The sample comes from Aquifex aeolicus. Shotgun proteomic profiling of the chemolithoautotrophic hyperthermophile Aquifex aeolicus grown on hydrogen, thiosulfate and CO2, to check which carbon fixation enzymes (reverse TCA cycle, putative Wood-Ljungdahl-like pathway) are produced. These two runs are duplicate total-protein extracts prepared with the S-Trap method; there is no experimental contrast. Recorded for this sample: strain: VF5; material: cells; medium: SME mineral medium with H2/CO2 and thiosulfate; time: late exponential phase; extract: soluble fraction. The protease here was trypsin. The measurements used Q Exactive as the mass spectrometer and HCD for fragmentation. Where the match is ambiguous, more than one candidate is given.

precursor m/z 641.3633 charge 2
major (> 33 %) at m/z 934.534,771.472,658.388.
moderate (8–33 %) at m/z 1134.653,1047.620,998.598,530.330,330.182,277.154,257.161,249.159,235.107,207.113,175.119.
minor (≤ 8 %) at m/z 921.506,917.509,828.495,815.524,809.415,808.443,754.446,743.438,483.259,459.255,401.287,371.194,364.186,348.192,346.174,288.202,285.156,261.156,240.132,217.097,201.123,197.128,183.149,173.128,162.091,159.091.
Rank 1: FSIYLQELLR, confident
Calculated monoisotopic mass: 1280.7129 Da | Mass error: -0.6 ppm | Matched intensity: 85% | Bonds covered: 9 of 9 | Source protein: Ribosomal RNA small subunit methyltransferase G (rsmG, O67522) | Location: 21-30 | Measured neutral mass: 1280.712 Da | Order not shown by the fragments: none
Peak annotations: 173.128 SI-CO internal, 175.119 y1+, 201.123 SI internal, 207.113 a2+, 217.097 b2-H2O+, 235.107 b2+, 249.159 IY-CO internal, 277.154 IY internal, 288.202 y2+, 330.182 b3-H2O+, 346.174 SIY-H2O internal, 348.192 b3+, 364.186 SIY internal, 371.194 LQE internal, 401.287 y3+, 459.255 y7-NH3++, 530.330 y4+, 658.388 y5+, 754.446 y6-NH3+, 771.472 y6+, 917.509 y7-NH3+, 934.534 y7+, 1047.620 y8+, 1134.653 y9+